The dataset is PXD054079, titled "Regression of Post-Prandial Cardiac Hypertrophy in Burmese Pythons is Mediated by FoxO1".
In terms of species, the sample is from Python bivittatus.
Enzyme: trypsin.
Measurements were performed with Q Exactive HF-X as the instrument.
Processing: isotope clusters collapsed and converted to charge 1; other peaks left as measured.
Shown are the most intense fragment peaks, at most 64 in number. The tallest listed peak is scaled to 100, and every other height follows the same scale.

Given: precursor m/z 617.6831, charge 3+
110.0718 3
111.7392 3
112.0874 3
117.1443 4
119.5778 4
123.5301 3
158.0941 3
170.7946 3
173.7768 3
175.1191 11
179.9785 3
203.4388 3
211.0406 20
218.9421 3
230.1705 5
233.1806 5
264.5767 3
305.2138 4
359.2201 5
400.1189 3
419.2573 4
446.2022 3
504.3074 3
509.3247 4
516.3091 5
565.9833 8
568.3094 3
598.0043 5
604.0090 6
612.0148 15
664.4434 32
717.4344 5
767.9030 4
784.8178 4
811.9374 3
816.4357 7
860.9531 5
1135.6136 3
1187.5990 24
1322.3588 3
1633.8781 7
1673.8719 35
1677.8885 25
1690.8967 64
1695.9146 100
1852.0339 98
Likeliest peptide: [+304.2071]-QQRPEEDGK[+304.2071]R [fairly high, 90%]
Modified residues: a TMTpro tag on the N-terminus and a TMTpro tag on K9; Error: +1.0 ppm; Matched intensity: 15%; Protein match: Signal recognition particle subunit SRP68 (SRP68, A0A9F2R447); Taxon: Python bivittatus; Measured neutral mass: 1850.027 Da; Order not shown by the fragments: Q1-R3, P4-D7, G8-K9
Interpreted peaks: 112.09 is immonium R-NH3, 158.09 is y1-NH3, 175.12 is y1, 305.21 is whole tag, 359.22 is b3++, 664.44 is y3, 717.43 is b3, 1187.60 is b7